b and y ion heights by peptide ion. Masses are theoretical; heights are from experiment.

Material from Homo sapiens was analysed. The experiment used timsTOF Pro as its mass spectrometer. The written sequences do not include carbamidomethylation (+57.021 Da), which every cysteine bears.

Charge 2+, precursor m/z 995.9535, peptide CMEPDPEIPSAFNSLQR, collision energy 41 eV
292.08 573 b(2)
421.12 999 b(3)
633.20 164 b(5)
922.47 520 y(8)
972.38 555 b(8)
1019.53 391 y(9)
1132.61 339 y(10)

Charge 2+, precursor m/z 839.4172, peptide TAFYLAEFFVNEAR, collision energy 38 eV
320.16 348 b(3)
375.20 392 y(3)
483.22 294 b(4)
489.24 526 y(4)
588.31 999 y(5)
596.31 375 b(5)
667.34 272 b(6)
735.38 518 y(6)
796.39 161 b(7)
882.45 152 y(7)
1011.49 379 y(8)
1082.53 285 y(9)
1195.61 508 y(10)

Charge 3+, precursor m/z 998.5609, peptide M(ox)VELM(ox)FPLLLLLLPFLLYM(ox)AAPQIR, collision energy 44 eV
513.31 426 y(4)
655.39 368 y(6)
718.39 999 y(12)(2+)
965.49 368 y(8)
993.48 475 b(8)
1106.56 458 b(9)

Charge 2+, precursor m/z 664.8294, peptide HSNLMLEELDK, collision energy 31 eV
225.10 436 b(2)
339.14 698 b(3)
375.22 809 y(3)
452.23 738 b(4)
504.27 999 y(4)
583.27 357 b(5)
633.31 666 y(5)
696.35 658 b(6)
746.39 468 y(6)
825.39 507 b(7)
877.43 840 y(7)
954.43 357 b(8)
990.52 380 y(8)
1067.52 452 b(9)
1104.56 389 y(9)
1182.55 278 b(10)
1191.59 864 y(10)

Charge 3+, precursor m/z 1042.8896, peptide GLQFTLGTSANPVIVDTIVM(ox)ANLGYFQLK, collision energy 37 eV
260.20 999 y(2)
535.32 790 y(4)
650.34 953 y(11)(2+)
660.37 968 b(6)
755.41 426 y(6)
868.49 457 y(7)
976.51 472 b(10)
982.54 178 y(8)
1155.11 426 y(21)(2+)

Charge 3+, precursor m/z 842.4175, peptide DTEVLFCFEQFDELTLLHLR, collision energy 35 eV
288.20 627 y(2)
346.12 661 b(3)
425.26 280 y(3)
433.28 574 y(7)(2+)
445.19 999 b(4)
538.35 657 y(4)
558.28 951 b(5)
651.43 555 y(5)
692.88 270 y(11)(2+)
705.35 386 b(6)
752.48 309 y(6)
757.40 536 y(12)(2+)
830.94 372 y(13)(2+)
865.38 357 b(7)
865.56 217 y(7)
910.95 405 y(14)(2+)
984.49 280 y(15)(2+)
994.60 483 y(8)
1041.03 603 y(16)(2+)
1090.56 352 y(17)(2+)
1109.63 319 y(9)
1256.70 251 y(10)
1384.76 314 y(11)

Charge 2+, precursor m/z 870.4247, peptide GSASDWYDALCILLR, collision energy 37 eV
288.20 999 y(2)
401.29 342 y(3)
418.16 844 b(5)
514.37 519 y(4)
604.24 701 b(6)
674.40 348 y(5)
767.30 591 b(7)
787.49 237 y(6)
858.52 480 y(7)
882.33 353 b(8)
953.36 364 b(9)
973.55 679 y(8)
1066.45 50 b(10)
1136.61 99 y(9)
1339.56 414 b(12)
1437.72 331 y(11)

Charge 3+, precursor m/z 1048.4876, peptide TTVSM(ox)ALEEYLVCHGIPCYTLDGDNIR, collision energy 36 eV
389.20 725 b(4)
607.28 493 b(6)
662.30 787 y(11)(2+)
720.36 164 b(7)
815.89 910 y(14)(2+)
849.40 438 b(8)
895.90 637 y(15)(2+)
903.45 500 y(8)
910.93 746 b(16)(2+)
945.44 595 y(16)(2+)
1083.51 561 y(18)(2+)
1148.03 198 y(19)(2+)
1212.55 999 y(20)(2+)
1421.65 417 y(24)(2+)

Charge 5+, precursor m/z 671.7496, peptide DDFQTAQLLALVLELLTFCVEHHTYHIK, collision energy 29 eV
397.26 875 y(3)
607.24 913 b(5)
661.37 333 y(5)
662.32 818 y(10)(2+)
678.27 628 b(6)
786.37 837 y(12)(2+)
806.33 685 b(7)
842.92 561 y(13)(2+)
899.46 999 y(14)(2+)
919.42 504 b(8)
935.48 647 y(7)
963.98 95 y(15)(2+)
1020.52 894 y(16)(2+)
1032.50 904 b(9)
1064.53 704 y(8)

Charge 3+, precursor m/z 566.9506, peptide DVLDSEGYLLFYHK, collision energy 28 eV
284.17 999 y(2)
297.66 532 y(4)(2+)
447.24 579 y(3)
530.25 467 b(5)
585.30 47 y(9)(2+)
594.30 752 y(4)
628.82 765 y(10)(2+)
686.33 378 y(11)(2+)
707.39 612 y(5)
716.31 481 b(7)
742.87 495 y(12)(2+)
820.47 187 y(6)
879.37 201 b(8)
983.53 290 y(7)
1040.56 126 y(8)
1169.60 140 y(9)
1256.63 182 y(10)

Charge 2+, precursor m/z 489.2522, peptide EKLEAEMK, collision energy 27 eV
258.14 358 b(2)
278.15 785 y(2)
478.23 675 y(4)
571.31 951 b(5)
607.28 523 y(5)
720.36 999 y(6)

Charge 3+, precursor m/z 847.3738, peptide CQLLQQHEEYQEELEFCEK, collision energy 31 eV
402.18 599 b(3)
515.26 606 b(4)
519.25 649 b(8)(2+)
542.24 393 y(8)(2+)
583.25 443 y(4)
643.32 481 b(5)
665.30 281 b(10)(2+)
712.30 456 y(5)
729.33 999 b(11)(2+)
793.85 562 b(12)(2+)
825.38 281 y(6)
858.37 812 b(13)(2+)
914.91 250 b(14)(2+)
954.42 593 y(7)
1069.97 575 y(16)(2+)
1083.47 418 y(8)
1126.51 612 y(17)(2+)
1374.59 187 y(10)